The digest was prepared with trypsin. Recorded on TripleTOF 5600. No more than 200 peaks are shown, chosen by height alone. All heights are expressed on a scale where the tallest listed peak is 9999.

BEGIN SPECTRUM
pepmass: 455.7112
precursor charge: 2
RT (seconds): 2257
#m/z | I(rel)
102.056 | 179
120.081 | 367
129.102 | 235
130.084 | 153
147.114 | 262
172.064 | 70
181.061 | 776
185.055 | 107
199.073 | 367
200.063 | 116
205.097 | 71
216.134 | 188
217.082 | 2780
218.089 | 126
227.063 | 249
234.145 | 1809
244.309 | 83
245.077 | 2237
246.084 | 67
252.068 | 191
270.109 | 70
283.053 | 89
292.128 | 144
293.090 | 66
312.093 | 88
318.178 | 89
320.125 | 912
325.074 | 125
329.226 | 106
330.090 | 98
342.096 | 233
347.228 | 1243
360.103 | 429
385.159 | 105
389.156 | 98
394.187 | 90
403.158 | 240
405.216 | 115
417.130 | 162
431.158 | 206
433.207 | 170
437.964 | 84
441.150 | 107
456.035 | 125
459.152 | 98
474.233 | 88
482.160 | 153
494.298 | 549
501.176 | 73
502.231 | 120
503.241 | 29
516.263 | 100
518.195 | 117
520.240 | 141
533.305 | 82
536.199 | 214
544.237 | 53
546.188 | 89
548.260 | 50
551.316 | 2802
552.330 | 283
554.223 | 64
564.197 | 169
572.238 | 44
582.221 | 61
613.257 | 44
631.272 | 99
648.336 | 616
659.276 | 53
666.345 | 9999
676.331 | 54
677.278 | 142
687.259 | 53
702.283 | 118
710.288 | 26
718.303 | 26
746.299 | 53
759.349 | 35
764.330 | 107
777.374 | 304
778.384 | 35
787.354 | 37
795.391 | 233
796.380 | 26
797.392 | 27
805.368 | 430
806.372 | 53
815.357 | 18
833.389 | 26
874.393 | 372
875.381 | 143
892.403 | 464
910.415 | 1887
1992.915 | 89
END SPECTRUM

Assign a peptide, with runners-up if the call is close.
{"DEDGFLSK": 0.99}

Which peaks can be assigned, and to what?
immonium E (102.06), immonium F (120.08), y1-H2O (129.10), y1-NH3 (130.08), y1 (147.11), internal GF (205.10), y2-H2O (216.13), a2 (217.08), b2-H2O (227.06), y2 (234.15), b2 (245.08), internal DGF (320.13), b3-H2O (342.10), y3 (347.23), b3 (360.10), internal GFLS (405.22), b4 (417.13), internal DGFL (433.21), y4 (494.30), y5-H2O (533.31), a5 (536.20), b5-H2O (546.19), y5 (551.32), b5 (564.20), y6-H2O (648.34), b6-H2O (659.28), y6 (666.35), b6 (677.28), b7-H2O (746.30), y7-H2O (777.37), y7-H2O M+1 (778.38), y7 (795.39), precursor (910.42)

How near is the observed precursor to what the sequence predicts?
Compared with the calculated m/z (455.7113), the error amounts to -0.1 ppm.

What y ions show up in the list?
y1, y2, y3, y4, y5, y6 and y7.